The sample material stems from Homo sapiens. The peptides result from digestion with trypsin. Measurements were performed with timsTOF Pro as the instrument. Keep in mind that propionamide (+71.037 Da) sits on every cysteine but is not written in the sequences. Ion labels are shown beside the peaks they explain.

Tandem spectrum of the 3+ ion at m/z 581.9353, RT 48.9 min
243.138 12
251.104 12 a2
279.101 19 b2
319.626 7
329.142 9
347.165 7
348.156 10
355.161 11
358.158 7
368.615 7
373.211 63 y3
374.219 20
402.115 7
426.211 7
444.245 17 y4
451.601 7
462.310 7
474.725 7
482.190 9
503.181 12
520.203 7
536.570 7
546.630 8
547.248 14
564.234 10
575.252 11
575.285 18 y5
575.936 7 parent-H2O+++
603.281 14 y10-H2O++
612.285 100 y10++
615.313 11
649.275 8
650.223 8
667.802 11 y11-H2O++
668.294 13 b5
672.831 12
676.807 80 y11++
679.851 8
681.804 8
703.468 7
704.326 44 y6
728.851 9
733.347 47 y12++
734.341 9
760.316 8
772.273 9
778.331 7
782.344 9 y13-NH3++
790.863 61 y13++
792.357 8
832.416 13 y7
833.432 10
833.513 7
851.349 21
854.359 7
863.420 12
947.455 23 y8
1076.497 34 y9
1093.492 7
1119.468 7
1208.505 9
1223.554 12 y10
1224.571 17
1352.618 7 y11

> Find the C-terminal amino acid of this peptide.
Lysine (K).

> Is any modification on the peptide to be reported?
None.

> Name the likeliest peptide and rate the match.
YDIEFEDKEMAPEK
Estimated probability: 99%

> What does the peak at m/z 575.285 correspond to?
Ion y5 is the peak at m/z 575.285: the last 5 residues (MAPEK), charge 1+.